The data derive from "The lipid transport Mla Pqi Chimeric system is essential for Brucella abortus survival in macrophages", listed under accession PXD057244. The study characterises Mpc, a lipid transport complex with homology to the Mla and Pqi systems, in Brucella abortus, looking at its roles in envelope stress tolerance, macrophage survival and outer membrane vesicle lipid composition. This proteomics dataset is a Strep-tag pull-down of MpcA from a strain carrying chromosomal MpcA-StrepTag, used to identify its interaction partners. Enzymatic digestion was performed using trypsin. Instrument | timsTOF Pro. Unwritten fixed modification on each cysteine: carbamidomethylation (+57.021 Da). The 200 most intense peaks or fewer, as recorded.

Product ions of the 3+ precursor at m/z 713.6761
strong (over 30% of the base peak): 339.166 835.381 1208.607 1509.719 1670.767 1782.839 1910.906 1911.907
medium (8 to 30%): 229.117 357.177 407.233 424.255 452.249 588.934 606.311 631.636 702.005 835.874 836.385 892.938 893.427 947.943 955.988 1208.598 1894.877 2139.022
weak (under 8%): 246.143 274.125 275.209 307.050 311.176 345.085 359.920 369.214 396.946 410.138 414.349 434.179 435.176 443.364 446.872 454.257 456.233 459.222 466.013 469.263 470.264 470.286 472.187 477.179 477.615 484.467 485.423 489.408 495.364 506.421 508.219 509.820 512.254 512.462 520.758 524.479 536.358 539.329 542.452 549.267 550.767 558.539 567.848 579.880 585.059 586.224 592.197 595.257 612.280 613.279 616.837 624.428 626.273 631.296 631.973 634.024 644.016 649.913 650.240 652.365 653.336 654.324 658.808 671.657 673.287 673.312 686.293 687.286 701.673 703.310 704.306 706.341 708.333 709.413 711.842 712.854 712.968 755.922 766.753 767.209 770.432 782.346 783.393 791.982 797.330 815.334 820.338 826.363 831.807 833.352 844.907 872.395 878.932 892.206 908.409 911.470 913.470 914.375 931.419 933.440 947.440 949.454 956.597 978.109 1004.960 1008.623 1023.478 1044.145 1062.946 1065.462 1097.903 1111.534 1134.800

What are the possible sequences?
EVQICSDVPAEQMDYVKK
Estimated confidence: high
Alternative assignments: none in contention

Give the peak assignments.
275.21 → y2
652.37 → y5
783.39 → y6
911.47 → y7
456.23 → y7^2
520.76 → y8^2
1111.53 → y9
1208.60 → y10
654.32 → y11^2
711.84 → y12^2
1509.72 → y13
835.38 → y14^2
1782.84 → y15
1910.91 → y16
229.12 → b2
357.18 → b3
470.26 → b4
931.42 → b8
1023.48 → y8-NH3
512.25 → y8-NH3^2
826.36 → y14-H2O^2
947.44 → y16-NH3^2
339.17 → b3-H2O
452.25 → b4-H2O
612.28 → b5-H2O
815.33 → b7-NH3
914.38 → b8-NH3
2139.02 → p
410.14 → int(MDY)
947.94 → y16-NH3^2 M+1
1911.91 → y16 M+1

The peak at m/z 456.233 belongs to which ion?
The peak at m/z 456.233 is y7^2: the last 7 residues (QMDYVKK), charge 2+.

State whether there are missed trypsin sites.
Cleavage did not occur after K17; the total is 1.

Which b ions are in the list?
b2, b3, b4 and b8.

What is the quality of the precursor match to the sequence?
Calculation gives m/z 713.6747, hence an error of +1.9 ppm.